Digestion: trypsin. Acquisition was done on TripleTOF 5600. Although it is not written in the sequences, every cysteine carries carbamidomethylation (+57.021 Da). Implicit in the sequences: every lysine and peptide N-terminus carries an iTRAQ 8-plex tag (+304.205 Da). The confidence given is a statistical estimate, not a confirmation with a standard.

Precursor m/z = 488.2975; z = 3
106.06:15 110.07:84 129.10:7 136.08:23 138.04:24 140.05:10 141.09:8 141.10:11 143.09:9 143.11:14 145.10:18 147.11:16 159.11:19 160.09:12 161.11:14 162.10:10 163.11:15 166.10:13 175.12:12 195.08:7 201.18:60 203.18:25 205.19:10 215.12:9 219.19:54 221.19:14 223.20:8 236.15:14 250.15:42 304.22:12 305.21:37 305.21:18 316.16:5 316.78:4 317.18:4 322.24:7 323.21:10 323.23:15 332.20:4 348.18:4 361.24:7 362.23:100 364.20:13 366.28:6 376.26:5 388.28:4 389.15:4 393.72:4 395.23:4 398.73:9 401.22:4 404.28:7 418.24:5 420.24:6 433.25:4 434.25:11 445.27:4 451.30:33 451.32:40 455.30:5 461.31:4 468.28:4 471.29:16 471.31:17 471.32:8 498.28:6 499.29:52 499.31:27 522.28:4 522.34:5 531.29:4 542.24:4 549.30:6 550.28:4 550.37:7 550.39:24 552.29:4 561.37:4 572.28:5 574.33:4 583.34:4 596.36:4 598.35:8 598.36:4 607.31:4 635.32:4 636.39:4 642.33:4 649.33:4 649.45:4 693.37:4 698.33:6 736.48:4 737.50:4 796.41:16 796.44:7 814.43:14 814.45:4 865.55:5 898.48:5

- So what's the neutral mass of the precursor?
  With 1.00728 as the proton mass, (m/z − 1.00728) × 3 = 1461.871 Da.

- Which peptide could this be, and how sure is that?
  GHVESVVK, 99%

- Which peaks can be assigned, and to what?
  451.32,y(1)+
550.39,y(2)+
649.45,y(3)+
736.48,y(4)+
362.23,b(1)+
499.29,b(2)+
250.15,b(2)++
598.36,b(3)+
364.20,b(4)++
814.43,b(5)+
796.41,b(5)-H2O+
471.31,a(2)+
110.07,imm. H
305.21,intact tag

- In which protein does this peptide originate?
  Plasma membrane ATPase (Ahy_A04g020463, A0A445DHT1), residues 933 to 940 (shared; other genes: 10).

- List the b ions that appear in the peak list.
  b1, b2, b3, b4 and b5.

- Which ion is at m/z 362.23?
  The ion b(1)+ accounts for m/z 362.23: the first residue (G), charge 1+.

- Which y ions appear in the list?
  y1, y2, y3 and y4.